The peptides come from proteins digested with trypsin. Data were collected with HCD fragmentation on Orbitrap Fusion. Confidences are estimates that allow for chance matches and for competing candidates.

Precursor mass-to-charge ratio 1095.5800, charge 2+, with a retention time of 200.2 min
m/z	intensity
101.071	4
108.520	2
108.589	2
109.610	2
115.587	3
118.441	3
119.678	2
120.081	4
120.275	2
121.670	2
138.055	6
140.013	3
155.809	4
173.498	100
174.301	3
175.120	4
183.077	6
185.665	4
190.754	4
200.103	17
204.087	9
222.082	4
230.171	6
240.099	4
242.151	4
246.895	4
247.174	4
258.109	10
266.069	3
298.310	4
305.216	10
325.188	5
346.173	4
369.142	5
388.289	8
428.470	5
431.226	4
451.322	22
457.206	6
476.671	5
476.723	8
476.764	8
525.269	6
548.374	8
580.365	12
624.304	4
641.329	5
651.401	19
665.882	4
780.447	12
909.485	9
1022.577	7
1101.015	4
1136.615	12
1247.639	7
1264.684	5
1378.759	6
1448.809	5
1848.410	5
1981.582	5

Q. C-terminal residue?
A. Lysine (K)

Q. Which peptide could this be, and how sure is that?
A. AQEQLATALQNLEEAEK(+304.21), probability 0.99

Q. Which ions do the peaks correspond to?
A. 451.322 y1 | 651.401 y3 | 200.103 b2 | 1136.615 y7 | 580.365 y2 | 780.447 y4 | 305.216 intact tag | 909.485 y5 | 1247.639 y8-NH3 | 1022.577 y6 | 457.206 b4 | 183.077 b2-NH3 | 1448.809 y10 | 1264.684 y8 | 641.329 b6 | 624.304 b6-NH3 | 101.071 imm Q